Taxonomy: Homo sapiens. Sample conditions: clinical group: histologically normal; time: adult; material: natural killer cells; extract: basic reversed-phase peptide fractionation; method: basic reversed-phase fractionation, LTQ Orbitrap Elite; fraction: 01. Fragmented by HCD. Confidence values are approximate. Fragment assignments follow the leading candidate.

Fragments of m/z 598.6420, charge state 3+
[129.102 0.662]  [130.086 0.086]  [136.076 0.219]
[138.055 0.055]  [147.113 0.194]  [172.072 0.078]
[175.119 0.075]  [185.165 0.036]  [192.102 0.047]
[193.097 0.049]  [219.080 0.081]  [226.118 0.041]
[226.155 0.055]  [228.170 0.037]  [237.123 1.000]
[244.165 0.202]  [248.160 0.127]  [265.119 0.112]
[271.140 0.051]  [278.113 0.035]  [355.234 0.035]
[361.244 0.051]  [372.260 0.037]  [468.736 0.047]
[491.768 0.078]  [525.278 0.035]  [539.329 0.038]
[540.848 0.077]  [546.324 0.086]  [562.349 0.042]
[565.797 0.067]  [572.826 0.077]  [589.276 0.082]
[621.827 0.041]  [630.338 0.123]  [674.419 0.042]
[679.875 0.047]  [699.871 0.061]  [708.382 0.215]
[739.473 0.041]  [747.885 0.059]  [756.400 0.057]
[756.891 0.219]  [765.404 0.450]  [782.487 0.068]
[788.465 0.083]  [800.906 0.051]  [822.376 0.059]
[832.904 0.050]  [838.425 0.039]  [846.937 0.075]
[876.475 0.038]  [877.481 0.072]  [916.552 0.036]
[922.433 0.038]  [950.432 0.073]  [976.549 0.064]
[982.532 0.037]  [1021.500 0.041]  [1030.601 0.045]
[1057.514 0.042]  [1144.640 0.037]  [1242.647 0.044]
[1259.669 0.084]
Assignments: 147.113 (y1+ +K), 248.160 (y2+ +T), 361.244 (y3+ +L), 546.324 (y5+ +GQ), 674.419 (y6+ +K), 788.465 (y7+ +N), 916.552 (y8+ +K), 1030.601 (y9+ +N), 1144.640 (y10+ +N), 572.826 (y10++), 1259.669 (y11+ +D), 630.338 (y11++), 679.875 (y12++ +V), 708.382 (y13++ +G), 765.404 (y14++ +N), 846.937 (y15++ +Y), 265.119 (b2+ +TY), 129.102 (y1-H2O+), 130.086 (y1-NH3+), 1242.647 (y11-NH3+), 621.827 (y11-NH3++), 699.871 (y13-NH3++), 756.400 (y14-H2O++), 756.891 (y14-NH3++), 838.425 (y15-NH3++), 237.123 (a2+), 172.072 (internal NG), 271.140 (internal NGV), 278.113 (internal YN), 136.076 (imm(Y))
Peptide: TYNGVDNNKNKGQLTK (99%)
PTMs: none; Calculated monoisotopic mass: 1792.9068 Da; Share of listed intensity explained: 70%; Backbone bonds with an ion: 14 of 15; Source protein: Septin-7 (SEPTIN7, Q16181); Position in protein: 318-333; Measured neutral mass: 1792.904 Da; Order taken from the database: G12-Q13